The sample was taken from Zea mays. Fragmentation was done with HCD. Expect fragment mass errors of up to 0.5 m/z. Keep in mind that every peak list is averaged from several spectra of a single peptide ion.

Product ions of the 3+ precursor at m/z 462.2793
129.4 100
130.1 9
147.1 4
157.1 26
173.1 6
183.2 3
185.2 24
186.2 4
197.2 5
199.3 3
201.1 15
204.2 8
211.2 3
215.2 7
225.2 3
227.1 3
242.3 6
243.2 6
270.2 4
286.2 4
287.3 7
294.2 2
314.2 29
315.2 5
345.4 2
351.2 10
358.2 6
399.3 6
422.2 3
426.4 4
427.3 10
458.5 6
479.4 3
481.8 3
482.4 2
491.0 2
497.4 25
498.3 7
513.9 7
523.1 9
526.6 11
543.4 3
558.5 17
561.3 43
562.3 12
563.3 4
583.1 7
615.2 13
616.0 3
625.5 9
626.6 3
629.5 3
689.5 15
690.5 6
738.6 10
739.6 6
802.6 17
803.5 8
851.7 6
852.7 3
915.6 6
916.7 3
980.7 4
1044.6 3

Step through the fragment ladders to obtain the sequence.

Precursor neutral mass is 1383.816 Da (m/z 462.2793, charge state 3+).

Starting from water plus a proton (19.018), the y series reads from the C-terminus:
y1 147.1: +128.1 = K/Q
y2 204.2: +57.1 = G
y3 351.2: +147.0 = a mass that would fit F, or M(+15.99)
y5 561.3: +210.1 = a gap (could be L/I + P, in either order)
y6 689.5: +128.2 = K/Q
y7 802.6: +113.1 = L/I
y8 915.6: +113.0 = L/I
y9 1044.6: +129.0 = E
From the last y ion up to MH+: 340.2 = a gap, left open

b series read N-terminus first; origin at a proton (1.007):
b? 157.1: +156.1 = a gap (could be R, or G + V, in either order)
b? 270.2: +113.1 = L/I

Joining the ladders at b 270.2 and y 1044.6: 71.0 = A

Together the steps give (156.1 Da)LAELL(K/Q)(210.1 Da)(147.0 Da)G(K/Q), with each open stretch written as its mass. L is written for L/I.

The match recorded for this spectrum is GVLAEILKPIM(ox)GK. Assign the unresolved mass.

GV weighs 156.090, for the gap of 156.1.
PI weighs 210.137, for the gap of 210.1.
M(ox) weighs 147.035, for the gap of 147.0.
Its calculated mass is 1383.816 Da, and the precursor gives 1383.816.

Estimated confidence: almost certain
Interpreted peaks: {"y1": 147.1, "y2": 204.2, "y3": 351.2, "y5": 561.3, "y6": 689.5, "y6++": 345.4, "y7": 802.6, "y8": 915.6, "y8++": 458.5, "y9": 1044.6, "y9++": 523.1, "y10++": 558.5, "y11++": 615.2, "b2": 157.1, "b3": 270.2, "y1-NH3": 130.1, "y5-H2O": 543.4, "a3": 242.3, "y5 isotope": 562.3, "y6 isotope": 690.5, "y7 isotope": 803.5, "y8 isotope": 916.7}